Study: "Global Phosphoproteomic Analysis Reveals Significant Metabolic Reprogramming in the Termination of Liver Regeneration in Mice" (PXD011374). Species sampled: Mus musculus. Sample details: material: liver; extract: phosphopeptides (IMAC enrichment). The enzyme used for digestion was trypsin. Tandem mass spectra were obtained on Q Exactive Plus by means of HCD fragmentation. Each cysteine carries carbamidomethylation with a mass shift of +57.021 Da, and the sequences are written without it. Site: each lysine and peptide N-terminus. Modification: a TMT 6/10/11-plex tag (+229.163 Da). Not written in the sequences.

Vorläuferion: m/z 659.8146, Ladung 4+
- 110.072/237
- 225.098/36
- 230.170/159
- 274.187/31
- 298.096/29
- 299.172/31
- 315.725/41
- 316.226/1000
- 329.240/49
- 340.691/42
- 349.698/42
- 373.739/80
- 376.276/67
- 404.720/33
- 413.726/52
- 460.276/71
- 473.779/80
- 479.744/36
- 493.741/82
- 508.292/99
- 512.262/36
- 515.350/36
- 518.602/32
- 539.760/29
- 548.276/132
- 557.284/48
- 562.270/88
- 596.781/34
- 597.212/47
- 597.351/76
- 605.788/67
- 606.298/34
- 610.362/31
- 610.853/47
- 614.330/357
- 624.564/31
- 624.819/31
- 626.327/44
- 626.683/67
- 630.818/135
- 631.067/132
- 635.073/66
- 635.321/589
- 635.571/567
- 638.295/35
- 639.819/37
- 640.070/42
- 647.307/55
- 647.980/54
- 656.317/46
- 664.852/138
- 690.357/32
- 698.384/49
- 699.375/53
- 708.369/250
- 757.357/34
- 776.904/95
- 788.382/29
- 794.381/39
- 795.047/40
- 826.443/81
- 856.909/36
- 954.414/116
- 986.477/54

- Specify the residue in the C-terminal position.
  Lysine (K)

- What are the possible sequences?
  1. VMHTQCHSTPDS(ph)AEDVRK (very high)

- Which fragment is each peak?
  316.23 y3++, 635.32 precursor-H3PO4++++, 635.57 precursor-H3PO4++++ isotope, 614.33 y9-H3PO4++, 708.37 y11-H3PO4++, 110.07 Imm-H, 230.17 tag ion, 664.85 y10-H3PO4++, 548.28 y7-H2O++, 954.41 b15-H3PO4++, 508.29 y7-H3PO4++, 776.90 y12-H3PO4++, 562.27 b7++, 493.74 b6++, 826.44 b5+, 373.74 y4++, 473.78 y6++, 460.28 b2+, 605.79 b8++, 376.28 y1+, 647.31 b9-H2O++, 986.48 b6+, 413.73 b5++, 329.24 b1+, 698.38 b4+, 557.28 y7++, 656.32 b9++, 340.69 b4-H2O++, 349.70 b4++, 856.91 y13-H3PO4++, 225.10 internal HS, 515.35 y2-NH3+, 596.78 b8-H2O++, 757.36 y11++, 404.72 b5-H2O++, 299.17 b3++, 298.10 internal CH

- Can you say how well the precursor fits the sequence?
  The theoretical m/z is 659.8145, which gives an error of +0.1 ppm.